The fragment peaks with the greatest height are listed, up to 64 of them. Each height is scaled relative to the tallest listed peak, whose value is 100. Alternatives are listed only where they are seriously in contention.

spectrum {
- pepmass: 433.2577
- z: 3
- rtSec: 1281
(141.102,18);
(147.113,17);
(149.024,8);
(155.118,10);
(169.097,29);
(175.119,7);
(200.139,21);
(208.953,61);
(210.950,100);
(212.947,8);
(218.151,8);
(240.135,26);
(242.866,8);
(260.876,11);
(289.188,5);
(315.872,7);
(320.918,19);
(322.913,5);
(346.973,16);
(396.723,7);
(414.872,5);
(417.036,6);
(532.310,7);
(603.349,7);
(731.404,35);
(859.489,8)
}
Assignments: 147.113 [y1+] | 200.139 [b2+] | 218.151 [y2+] | 240.135 [internal APA] | 289.188 [y3+] | 532.310 [y6+] | 603.349 [y7+] | 731.404 [y9+]
Interpretation: KAPAAKGAAATAAAK (very strong, 99%)
Mods: none
Chemical formula: C56H100N18O17
Calculated mass: 1296.7514 Da
Mass error: -0.1 ppm
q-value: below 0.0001
Measured neutral mass: 1296.751 Da

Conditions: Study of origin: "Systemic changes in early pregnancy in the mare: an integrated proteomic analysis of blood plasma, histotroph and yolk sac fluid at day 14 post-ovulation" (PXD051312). Sample organism: Equus caballus. Peptides were produced with trypsin as the protease. Which fragmentation method? HCD.